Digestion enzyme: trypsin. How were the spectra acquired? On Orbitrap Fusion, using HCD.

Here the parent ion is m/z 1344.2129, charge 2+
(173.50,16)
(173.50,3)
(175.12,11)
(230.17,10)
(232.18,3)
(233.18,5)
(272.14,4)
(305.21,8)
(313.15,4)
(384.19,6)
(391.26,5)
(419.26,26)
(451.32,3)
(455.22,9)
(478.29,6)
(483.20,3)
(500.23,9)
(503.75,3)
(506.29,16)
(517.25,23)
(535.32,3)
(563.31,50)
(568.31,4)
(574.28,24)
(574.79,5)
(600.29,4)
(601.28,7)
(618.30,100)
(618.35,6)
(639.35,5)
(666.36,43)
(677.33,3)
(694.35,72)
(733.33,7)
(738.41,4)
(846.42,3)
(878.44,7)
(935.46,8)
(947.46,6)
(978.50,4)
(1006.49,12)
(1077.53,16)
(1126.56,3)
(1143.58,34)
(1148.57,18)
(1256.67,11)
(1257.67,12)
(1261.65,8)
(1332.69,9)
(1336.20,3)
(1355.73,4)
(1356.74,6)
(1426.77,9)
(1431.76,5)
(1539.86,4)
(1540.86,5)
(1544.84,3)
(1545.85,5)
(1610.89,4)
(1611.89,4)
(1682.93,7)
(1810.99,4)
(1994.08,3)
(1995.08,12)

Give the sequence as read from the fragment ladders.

The precursor ion at m/z 1344.2129 carries charge 2+, so its neutral mass is 2686.411 Da.

The y-ion series, read from the C-terminus, with a start of 19.018 (water plus a proton):
y1 175.12: +156.10 = R
y 517.25: +342.13 = an open gap
y 618.30: +101.05 = T
y 733.33: +115.03 = D
y 846.42: +113.09 = L/I
y 947.46: +101.04 = T
y 1143.58: +196.12 = a gap consistent with P + V
y 1256.67: +113.09 = L/I
y 1355.73: +99.06 = V
y 1426.77: +71.04 = A
y 1539.86: +113.09 = L/I
y 1610.89: +71.03 = A
y 1994.08: +383.19 = an open gap
Remainder from the last y ion to MH+: 693.34 = an open gap

b series, N-terminal end first, starting from the mass of a proton (1.007):
b1 419.26: +418.25 = N with the terminal +304.21
b2 506.29: +87.03 = S
b3 563.31: +57.02 = G
b4 694.35: +131.04 = M
b6 878.44: +184.09 = a gap consistent with P + S
b7 935.46: +57.02 = G
b8 1006.49: +71.03 = A
b9 1077.53: +71.04 = A
b10 1148.57: +71.04 = A
b11 1261.65: +113.08 = L/I
b12 1332.69: +71.04 = A
b13 1431.76: +99.07 = V
b14 1544.84: +113.08 = L/I

Reading, N- to C-terminus: [TMTpro]-NSGM[184.09 Da]GAAALAVL[196.12 Da]TLDT[342.13 Da]R (unresolved stretches are given as masses). Mass does not tell L from I, so L stands for either.

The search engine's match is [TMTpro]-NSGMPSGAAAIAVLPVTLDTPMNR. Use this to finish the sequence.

Gap 184.09 -> PS (184.085)
Gap 196.12 -> PV (196.121)
Gap 342.13 -> PMN (342.136)
The whole peptide comes to 2686.411 Da, against 2686.411 measured.

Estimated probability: 0.99
Peak labels: 618.30 y5, 694.35 b4, 563.31 b3, 666.36 a4, 1143.58 y10, 419.26 b1, 517.25 y4, 1148.57 b10, 506.29 b2, 1077.53 b9, 1257.67 y11 M+1, 1006.49 b8, 1256.67 y11, 175.12 y1, 1332.69 b12, 1426.77 y13, 500.23 y4-NH3, 455.22 internal PSGAAA, 1261.65 b11, 305.21 tag ion, 935.46 b7, 733.33 y6, 601.28 y5-NH3, 878.44 b6, 478.29 a2, 384.19 internal PSGAA, 947.46 y8, 1540.86 y14 M+1, 1431.76 b13, 391.26 a1, 1611.89 y15 M+1, 978.50 a8, 272.14 y2-NH3, 1610.89 y15, 313.15 internal PSGA, 1539.86 y14, 600.29 y5-H2O, 1355.73 y12, 846.42 y7, 1994.08 y20, 535.32 a3, 677.33 b4-NH3, 1544.84 b14, 1126.56 y10-NH3